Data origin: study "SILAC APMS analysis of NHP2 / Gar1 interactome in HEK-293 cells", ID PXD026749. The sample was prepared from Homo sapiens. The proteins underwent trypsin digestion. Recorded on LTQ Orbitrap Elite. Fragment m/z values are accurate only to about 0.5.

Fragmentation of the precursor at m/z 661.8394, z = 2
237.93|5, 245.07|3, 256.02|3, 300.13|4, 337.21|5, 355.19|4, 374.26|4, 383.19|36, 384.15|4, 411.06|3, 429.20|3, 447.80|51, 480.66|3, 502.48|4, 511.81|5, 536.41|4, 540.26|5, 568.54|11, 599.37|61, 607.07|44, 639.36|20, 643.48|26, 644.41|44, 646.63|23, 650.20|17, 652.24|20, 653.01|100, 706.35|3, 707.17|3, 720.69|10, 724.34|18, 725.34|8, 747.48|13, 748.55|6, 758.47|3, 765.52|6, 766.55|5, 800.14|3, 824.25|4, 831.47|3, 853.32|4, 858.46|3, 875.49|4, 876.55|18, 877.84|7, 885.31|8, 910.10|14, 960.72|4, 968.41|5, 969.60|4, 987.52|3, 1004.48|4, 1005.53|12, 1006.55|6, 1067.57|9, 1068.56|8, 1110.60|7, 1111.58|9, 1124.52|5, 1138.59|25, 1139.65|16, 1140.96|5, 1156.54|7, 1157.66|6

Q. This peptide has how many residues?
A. Residues: 12.

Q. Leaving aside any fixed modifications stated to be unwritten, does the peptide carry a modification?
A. Yes. The peptide carries the following: a heavy SILAC label on R7 and a heavy SILAC label on R12.

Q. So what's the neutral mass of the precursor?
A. It comes to 1321.664 Da, via (m/z − 1.00728) × 2.

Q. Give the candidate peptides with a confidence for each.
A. GGGQEER[+10.0083]PFVAR[+10.0083] (prob. 99%)

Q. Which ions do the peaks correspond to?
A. 256.02: y2; 300.13: b4; 337.21: y3-H2O; 355.19: y3; 383.19: y6²⁺; 429.20: b5; 447.80: y7²⁺; 502.48: y4; 540.26: b6-H2O; 599.37: y5; 653.01: precursor-H2O²⁺; 706.35: b7-H2O; 724.34: b7; 725.34: b7 iso1; 747.48: y6-H2O; 765.52: y6; 876.55: y7-H2O; 968.41: b9; 969.60: b9 iso1; 1005.53: y8-H2O; 1067.57: b10; 1068.56: b10 iso1; 1110.60: a11; 1138.59: b11; 1139.65: b11 iso1